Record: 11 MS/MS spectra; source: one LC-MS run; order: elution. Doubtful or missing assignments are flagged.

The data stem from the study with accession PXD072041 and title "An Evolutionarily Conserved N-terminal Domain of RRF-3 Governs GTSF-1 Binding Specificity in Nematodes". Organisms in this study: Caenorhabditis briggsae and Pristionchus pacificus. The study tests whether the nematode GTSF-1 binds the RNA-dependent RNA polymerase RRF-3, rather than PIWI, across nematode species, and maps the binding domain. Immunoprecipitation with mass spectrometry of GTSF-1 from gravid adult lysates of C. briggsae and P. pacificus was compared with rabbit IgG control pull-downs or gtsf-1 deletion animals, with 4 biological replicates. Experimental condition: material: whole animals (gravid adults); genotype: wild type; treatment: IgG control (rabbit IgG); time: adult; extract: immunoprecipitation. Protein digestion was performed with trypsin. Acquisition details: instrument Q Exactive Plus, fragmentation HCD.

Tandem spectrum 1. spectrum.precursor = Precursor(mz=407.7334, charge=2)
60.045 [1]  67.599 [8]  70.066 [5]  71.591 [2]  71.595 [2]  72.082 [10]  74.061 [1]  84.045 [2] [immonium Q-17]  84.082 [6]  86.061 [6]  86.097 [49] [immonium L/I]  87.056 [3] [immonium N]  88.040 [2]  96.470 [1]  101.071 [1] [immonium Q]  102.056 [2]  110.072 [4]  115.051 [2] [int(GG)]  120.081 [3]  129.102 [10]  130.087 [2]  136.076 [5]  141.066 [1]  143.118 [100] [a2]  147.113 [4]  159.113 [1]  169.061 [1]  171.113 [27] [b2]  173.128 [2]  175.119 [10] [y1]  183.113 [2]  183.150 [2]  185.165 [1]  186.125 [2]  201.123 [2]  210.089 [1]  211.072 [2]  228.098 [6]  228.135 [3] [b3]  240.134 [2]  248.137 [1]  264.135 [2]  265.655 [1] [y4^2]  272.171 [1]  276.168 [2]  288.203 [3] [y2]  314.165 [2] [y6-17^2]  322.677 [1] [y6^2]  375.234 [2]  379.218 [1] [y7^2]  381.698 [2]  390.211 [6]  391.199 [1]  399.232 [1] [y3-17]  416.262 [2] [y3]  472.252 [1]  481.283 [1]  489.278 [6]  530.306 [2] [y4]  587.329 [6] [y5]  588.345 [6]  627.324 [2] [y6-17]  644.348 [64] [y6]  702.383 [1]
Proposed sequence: GLGGNQLR
Match confidence: 0.90
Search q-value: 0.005

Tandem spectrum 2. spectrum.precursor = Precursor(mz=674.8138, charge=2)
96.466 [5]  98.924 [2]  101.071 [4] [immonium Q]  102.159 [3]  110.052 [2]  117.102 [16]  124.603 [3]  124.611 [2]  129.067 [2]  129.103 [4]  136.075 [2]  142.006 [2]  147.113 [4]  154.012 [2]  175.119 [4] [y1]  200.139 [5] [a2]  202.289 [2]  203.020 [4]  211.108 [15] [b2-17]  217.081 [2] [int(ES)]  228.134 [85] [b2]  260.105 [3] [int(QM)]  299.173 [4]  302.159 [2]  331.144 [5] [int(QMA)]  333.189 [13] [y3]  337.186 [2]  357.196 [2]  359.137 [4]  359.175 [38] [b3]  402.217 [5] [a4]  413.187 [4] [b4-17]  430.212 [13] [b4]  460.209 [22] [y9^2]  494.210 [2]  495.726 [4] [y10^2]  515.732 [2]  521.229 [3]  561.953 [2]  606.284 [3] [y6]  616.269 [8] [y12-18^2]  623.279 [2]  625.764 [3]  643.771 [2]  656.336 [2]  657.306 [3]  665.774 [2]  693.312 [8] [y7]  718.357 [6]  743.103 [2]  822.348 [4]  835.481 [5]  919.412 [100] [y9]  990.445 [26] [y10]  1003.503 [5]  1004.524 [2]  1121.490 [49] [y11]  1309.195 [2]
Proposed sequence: VQMAPESTGDGTR
Match confidence: 0.98
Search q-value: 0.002
Protein's organism: Pristionchus pacificus

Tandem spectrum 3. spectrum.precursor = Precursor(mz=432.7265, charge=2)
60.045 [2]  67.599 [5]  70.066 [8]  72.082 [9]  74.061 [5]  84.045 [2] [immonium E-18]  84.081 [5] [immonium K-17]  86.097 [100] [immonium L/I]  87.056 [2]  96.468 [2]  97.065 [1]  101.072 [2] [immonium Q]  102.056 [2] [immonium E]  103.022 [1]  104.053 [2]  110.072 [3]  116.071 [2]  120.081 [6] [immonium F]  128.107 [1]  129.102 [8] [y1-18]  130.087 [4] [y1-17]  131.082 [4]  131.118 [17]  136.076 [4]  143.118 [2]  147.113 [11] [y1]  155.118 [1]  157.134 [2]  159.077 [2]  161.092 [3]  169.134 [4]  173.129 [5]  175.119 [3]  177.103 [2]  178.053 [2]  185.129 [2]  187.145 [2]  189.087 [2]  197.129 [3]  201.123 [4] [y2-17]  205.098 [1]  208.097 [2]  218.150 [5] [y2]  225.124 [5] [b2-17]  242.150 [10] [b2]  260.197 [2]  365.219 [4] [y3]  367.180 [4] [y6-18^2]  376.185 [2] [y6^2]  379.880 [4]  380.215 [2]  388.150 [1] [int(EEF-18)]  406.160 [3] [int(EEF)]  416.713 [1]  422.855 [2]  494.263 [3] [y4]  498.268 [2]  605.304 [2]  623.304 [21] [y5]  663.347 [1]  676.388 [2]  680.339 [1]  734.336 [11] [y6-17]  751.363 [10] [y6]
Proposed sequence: LQEEFAK
Match confidence: 0.98
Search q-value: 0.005
Protein's organism: Pristionchus pacificus

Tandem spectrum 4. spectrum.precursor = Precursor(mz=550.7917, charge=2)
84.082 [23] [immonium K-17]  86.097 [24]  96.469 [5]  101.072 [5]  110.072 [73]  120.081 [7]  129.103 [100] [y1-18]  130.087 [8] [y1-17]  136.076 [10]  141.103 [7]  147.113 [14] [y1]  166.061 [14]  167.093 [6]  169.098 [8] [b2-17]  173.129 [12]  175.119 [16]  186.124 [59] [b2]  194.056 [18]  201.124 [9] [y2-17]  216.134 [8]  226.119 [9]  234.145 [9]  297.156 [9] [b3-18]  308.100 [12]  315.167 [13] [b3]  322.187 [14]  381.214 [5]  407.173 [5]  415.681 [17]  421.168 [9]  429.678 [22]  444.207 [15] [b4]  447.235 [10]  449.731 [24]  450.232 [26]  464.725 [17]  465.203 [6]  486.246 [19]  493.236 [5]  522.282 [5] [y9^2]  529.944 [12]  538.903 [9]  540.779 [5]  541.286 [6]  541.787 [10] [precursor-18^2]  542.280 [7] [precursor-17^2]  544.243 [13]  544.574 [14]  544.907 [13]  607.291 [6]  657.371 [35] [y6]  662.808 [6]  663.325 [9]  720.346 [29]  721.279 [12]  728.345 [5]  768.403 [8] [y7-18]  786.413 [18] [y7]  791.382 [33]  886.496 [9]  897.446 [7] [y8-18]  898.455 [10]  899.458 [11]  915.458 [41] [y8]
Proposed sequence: GKEEPRGEAK
Match confidence: 0.40
Other candidates: KGEEPRGEAK (confidence 0.05)
Two adjacent residues could be the other way round.

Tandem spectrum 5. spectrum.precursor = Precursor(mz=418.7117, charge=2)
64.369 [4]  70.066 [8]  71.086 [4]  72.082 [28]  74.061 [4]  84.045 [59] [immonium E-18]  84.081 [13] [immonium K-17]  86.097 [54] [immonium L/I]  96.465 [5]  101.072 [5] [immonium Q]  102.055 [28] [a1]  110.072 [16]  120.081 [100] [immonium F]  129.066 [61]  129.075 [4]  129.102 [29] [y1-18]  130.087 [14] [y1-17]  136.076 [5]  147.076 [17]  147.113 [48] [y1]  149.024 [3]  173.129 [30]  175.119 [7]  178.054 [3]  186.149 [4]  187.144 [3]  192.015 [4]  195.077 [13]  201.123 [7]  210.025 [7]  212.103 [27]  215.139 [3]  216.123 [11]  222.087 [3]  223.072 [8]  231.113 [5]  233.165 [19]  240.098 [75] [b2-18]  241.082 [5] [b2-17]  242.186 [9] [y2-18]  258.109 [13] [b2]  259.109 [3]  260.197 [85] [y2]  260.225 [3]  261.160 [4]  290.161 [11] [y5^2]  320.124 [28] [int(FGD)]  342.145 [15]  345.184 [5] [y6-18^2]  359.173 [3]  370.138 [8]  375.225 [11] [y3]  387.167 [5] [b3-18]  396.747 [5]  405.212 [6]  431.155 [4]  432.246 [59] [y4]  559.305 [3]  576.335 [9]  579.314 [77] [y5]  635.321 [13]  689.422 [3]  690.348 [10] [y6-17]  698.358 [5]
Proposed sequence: EQFGDLK
Match confidence: 0.85
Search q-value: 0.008
Protein's organism: Pristionchus pacificus

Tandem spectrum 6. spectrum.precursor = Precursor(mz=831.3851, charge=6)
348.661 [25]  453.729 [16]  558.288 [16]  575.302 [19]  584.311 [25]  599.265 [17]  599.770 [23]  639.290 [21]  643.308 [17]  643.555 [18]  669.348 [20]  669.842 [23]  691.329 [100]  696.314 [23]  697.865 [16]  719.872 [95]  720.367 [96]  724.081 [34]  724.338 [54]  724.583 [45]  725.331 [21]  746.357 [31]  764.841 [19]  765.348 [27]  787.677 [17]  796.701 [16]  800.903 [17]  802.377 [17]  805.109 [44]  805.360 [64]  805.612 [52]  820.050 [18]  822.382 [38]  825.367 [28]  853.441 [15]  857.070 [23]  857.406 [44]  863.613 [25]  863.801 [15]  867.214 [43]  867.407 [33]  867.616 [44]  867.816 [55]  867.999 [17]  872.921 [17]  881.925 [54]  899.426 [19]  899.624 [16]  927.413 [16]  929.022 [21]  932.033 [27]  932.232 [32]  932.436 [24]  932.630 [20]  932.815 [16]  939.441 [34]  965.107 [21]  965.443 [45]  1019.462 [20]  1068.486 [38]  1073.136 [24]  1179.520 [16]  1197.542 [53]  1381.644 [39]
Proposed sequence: no reliable match

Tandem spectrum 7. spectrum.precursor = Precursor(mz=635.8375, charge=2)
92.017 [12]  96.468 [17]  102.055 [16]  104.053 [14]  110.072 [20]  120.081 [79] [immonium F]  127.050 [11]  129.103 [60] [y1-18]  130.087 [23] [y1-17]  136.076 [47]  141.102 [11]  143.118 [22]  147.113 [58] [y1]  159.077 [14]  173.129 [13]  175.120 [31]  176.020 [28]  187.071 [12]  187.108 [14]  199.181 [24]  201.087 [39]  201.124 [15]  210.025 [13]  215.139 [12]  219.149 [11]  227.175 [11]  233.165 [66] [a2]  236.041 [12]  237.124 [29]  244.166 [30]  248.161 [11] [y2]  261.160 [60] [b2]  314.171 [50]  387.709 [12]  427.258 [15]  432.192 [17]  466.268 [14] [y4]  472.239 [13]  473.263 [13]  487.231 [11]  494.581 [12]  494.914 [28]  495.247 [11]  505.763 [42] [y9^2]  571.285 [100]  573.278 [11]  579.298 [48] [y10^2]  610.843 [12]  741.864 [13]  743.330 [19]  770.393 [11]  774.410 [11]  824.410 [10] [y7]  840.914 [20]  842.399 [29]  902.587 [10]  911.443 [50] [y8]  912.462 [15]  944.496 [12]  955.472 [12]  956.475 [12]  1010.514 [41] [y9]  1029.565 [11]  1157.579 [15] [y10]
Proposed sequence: IFVSDKDAFTK
Match confidence: 0.95
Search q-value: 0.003
Protein's organism: Pristionchus pacificus

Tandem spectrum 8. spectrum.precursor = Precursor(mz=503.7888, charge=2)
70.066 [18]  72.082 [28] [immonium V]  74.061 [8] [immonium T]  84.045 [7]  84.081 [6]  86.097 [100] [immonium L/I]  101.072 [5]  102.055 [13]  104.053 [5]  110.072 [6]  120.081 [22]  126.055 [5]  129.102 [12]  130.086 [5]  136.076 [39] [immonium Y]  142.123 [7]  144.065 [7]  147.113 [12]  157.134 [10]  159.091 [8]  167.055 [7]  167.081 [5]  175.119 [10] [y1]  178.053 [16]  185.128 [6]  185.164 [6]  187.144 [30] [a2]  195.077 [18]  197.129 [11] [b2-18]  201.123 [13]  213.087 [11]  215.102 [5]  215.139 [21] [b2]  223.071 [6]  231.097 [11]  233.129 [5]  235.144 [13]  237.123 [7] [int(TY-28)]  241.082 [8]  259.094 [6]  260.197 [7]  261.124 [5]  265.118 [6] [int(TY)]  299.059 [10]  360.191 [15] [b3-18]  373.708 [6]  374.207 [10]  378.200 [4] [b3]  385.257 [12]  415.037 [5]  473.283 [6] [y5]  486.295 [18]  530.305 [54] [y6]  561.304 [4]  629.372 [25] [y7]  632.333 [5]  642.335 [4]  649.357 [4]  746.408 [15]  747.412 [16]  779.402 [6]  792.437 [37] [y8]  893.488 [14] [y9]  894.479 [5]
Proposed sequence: ITYVGGLGAR
Match confidence: 0.95
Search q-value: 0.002
Protein's organism: Pristionchus pacificus

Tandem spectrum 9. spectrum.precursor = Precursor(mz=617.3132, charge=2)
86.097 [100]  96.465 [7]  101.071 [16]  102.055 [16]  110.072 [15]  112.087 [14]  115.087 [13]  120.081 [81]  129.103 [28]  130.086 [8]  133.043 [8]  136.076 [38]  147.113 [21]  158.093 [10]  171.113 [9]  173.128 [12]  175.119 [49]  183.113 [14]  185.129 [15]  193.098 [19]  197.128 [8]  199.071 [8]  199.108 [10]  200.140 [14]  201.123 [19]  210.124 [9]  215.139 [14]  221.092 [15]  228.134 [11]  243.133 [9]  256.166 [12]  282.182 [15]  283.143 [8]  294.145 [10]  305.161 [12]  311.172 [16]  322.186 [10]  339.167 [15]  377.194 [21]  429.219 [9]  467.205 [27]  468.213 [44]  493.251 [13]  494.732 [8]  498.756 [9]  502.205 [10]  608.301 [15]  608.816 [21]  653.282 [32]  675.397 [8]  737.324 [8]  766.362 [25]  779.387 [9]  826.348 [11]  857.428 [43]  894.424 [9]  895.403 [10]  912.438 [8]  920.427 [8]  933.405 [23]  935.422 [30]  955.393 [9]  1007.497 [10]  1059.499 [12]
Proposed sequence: no confident match

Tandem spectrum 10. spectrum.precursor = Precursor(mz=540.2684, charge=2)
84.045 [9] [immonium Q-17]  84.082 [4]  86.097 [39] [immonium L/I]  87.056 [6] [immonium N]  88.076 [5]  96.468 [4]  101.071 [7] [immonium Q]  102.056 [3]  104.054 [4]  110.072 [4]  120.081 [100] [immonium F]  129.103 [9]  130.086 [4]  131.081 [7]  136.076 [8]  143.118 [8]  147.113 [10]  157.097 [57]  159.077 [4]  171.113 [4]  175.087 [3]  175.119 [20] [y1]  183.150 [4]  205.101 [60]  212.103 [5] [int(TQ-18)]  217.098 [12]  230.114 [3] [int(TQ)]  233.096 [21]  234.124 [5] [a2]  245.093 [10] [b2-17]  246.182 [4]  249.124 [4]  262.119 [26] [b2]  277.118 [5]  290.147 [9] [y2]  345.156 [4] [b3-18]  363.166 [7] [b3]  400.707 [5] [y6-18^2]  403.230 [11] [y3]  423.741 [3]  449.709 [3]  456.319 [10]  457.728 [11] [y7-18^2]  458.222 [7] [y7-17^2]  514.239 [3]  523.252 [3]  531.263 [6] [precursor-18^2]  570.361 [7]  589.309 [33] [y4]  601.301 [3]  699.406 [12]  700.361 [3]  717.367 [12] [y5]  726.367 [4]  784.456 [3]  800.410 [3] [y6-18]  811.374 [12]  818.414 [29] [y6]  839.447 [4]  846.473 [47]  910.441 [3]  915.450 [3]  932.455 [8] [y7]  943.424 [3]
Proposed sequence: FNTQWLDR
Match confidence: 0.99
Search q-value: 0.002
Protein's organism: Pristionchus pacificus

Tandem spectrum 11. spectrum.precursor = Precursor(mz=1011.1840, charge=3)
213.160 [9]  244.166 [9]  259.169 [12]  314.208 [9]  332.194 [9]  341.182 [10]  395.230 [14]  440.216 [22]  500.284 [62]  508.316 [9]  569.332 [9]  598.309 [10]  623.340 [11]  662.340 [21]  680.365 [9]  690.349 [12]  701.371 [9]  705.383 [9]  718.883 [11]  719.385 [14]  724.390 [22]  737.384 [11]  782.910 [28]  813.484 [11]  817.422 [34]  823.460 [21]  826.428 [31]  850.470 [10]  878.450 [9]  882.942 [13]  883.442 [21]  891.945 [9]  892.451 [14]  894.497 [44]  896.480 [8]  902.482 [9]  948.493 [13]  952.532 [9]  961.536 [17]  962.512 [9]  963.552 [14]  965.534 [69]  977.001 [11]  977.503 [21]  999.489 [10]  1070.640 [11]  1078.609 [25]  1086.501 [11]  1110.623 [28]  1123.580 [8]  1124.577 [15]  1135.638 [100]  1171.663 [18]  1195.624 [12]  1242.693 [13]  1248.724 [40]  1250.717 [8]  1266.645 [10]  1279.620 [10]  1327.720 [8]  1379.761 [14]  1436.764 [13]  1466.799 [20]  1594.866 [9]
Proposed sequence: no peptide assigned